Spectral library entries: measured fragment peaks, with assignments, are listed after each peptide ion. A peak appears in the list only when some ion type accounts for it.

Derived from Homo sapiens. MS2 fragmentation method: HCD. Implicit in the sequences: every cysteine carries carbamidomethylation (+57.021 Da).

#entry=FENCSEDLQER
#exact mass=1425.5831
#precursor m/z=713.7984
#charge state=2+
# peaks
(102.056,4) [E immonium]
(120.081,100) [F immonium]
(133.043,5) [C(cam) immonium]
(175.119,34) [y1]
(249.123,78) [a2]
(258.109,4) [internal QE]
(275.081,22) [internal NC]
(277.119,43) [b2]
(304.161,18) [y2]
(391.160,9) [b3]
(432.220,28) [y3]
(545.307,33) [y4]
(660.331,36) [y5]
(789.371,25) [y6]
(876.405,86) [y7]
(1036.429,35) [y8]
(1133.456,9) [y9-NH3]
(1150.488,53) [y9]
//
Confidence: high, 99%

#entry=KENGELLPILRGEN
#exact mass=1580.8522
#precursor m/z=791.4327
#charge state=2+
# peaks
(101.107,2) [a1]
(240.133,15) [b2-H2O]
(258.145,5) [b2]
(301.113,5) [y3-H2O]
(372.186,4) [b3]
(412.180,2) [b4-NH3]
(414.197,5) [internal NGEL]
(475.225,6) [y4]
(541.222,5) [b5-NH3]
(558.250,14) [b5]
(588.307,5) [y5]
(632.374,5) [b11++]
(643.340,6) [a6]
(653.325,2) [b6-H2O]
(654.305,5) [b6-NH3]
(671.332,13) [b6]
(701.392,4) [y6]
(716.895,2) [b13-NH3++]
(725.403,10) [b13++]
(756.420,8) [a7]
(766.408,4) [b7-H2O]
(767.396,6) [b7-NH3]
(781.416,13) [y7-NH3]
(782.426,17) [precursor-H2O++]
(782.918,85) [precursor-NH3++]
(784.418,35) [b7]
(798.444,100) [y7]
(894.507,4) [y8-NH3]
(911.527,34) [y8]
(994.547,4) [b9]
(1007.592,3) [y9-NH3]
(1024.609,27) [y9]
(1107.629,3) [b10]
(1153.658,7) [y10]
(1210.669,15) [y11]
(1307.696,8) [y12-NH3]
(1324.714,33) [y12]
(1453.757,20) [y13]
//
Confidence: high, 99%

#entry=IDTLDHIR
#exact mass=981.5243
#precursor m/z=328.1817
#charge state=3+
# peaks
(110.071,7) [H immonium]
(175.119,28) [y1]
(187.144,34) [internal TL-CO]
(189.087,35) [internal DT-CO]
(197.129,2) [internal TL-H2O]
(199.071,8) [internal DT-H2O]
(201.123,9) [a2]
(213.134,14) [y3++]
(215.138,7) [internal TL]
(217.082,24) [internal DT]
(225.098,2) [internal DH-CO]
(229.118,8) [b2]
(253.092,7) [internal DH]
(270.649,10) [y4++]
(288.203,18) [y2]
(312.154,11) [b3-H2O]
(318.183,5) [y5-H2O++]
(330.165,2) [b3]
(366.177,6) [internal LDH]
(368.707,6) [y6-H2O++]
(377.713,26) [y6++]
(425.261,62) [y3]
(435.227,38) [y7++]
(522.274,4) [y4-H2O]
(523.266,6) [y4-NH3]
(540.289,100) [y4]
(635.367,4) [y5-H2O]
(653.372,54) [y5]
//
Confidence: high, 99%

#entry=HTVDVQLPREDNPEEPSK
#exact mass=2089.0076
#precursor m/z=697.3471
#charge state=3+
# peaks
(110.072,79) [H immonium]
(129.103,15) [y1-H2O]
(130.087,2) [y1-NH3]
(147.113,11) [y1]
(211.119,3) [a2]
(239.114,43) [b2]
(313.187,3) [y3-H2O]
(331.198,51) [y3]
(435.199,3) [b4-H2O]
(442.230,9) [y4-H2O]
(453.211,8) [b4]
(460.240,9) [y4]
(552.277,4) [b5]
(636.820,2) [b11-H2O++]
(645.824,3) [b11++]
(686.334,5) [y6]
(691.340,100) [precursor-H2O+++]
(693.842,3) [b12-H2O++]
(769.876,3) [y13++]
(800.378,5) [y7]
(806.888,3) [b14-H2O++]
(807.391,4) [b14-H2O++ 13C]
(815.897,9) [b14++]
(819.413,4) [y14++]
(871.411,9) [b15-H2O++]
(876.924,9) [y15++]
(880.417,24) [b15++]
(926.461,41) [y16++]
(976.983,26) [y17++]
//
Confidence: high, 99%

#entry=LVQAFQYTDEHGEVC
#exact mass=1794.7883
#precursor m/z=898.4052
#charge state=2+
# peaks
(101.071,63) [Q immonium]
(110.072,25) [H immonium]
(120.081,31) [F immonium]
(133.043,7) [C(cam) immonium]
(136.076,64) [Y immonium]
(172.108,9) [internal QA-CO]
(179.048,49) [y1]
(185.165,100) [a2]
(186.170,9) [a2 13C]
(200.102,32) [internal QA]
(213.159,60) [b2]
(228.135,9) [internal VQ]
(278.118,26) [y2]
(341.218,81) [b3]
(412.258,41) [b4]
(601.242,12) [y5]
(730.275,11) [y6]
(783.322,13) [y13-H2O++]
(845.305,11) [y7]
(946.357,39) [y8]
(1109.415,50) [y9]
(1220.461,22) [y10-NH3]
(1237.490,11) [y10]
(1384.545,45) [y11]
(1455.591,31) [y12]
(1456.592,33) [y12 13C]
//
Confidence: high, 99%

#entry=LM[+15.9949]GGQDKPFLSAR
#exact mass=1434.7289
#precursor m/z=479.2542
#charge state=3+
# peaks
(120.082,11) [F immonium]
(175.120,21) [y1]
(197.130,9) [b2-CH4SO]
(243.111,7) [internal GGQ]
(246.159,4) [y2]
(261.128,10) [b2]
(333.190,21) [y3]
(345.703,14) [y6++]
(358.136,13) [internal GGQD]
(409.753,4) [y7++]
(446.277,28) [y4]
(457.922,11) [precursor-CH4SO+++]
(588.315,47) [y11++]
(593.346,18) [y5]
(629.834,15) [y12-CH4SO++]
(630.336,16) [y12-CH4SO++ 13C]
(661.834,30) [y12++]
(690.398,100) [y6]
(818.492,8) [y7]
(933.527,9) [y8]
(990.465,4) [b9]
//
Confidence: high, 99%